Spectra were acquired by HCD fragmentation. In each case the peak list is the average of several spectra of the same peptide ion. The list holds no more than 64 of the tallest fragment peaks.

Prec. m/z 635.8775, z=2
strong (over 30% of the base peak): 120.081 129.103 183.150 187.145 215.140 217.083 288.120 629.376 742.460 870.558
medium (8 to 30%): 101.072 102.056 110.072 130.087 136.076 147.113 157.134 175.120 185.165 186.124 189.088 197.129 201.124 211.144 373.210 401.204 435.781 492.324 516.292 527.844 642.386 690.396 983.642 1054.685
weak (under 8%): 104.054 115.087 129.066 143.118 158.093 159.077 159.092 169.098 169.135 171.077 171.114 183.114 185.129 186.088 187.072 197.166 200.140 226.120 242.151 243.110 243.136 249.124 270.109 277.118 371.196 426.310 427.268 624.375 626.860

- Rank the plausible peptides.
  1. SEALKILNNIR (99%)

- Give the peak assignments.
  b3 at 288.12, y6 at 742.46, y5 at 629.38, y7 at 870.56, b2 at 217.08, y1 at 175.12, y7++ at 435.78, y4 at 516.29, y9++ at 527.84, imm. E at 102.06, a2 at 189.09, b4 at 401.20, y8 at 983.64, int(AL-CO) at 157.13, b6 at 642.39, y9 at 1054.69, y8++ at 492.32, a4 at 373.21, int(AL) at 185.13, b3-H2O at 270.11, y1-NH3 at 158.09, b6-H2O at 624.38, y7-NH3++ at 427.27, int(ALKI) at 426.31

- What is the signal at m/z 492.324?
  Ion y8++ is the peak at m/z 492.324: the last 8 residues (LKILNNIR), charge 2+.

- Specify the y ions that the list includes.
  y1, y4, y5, y6, y7, y8 and y9.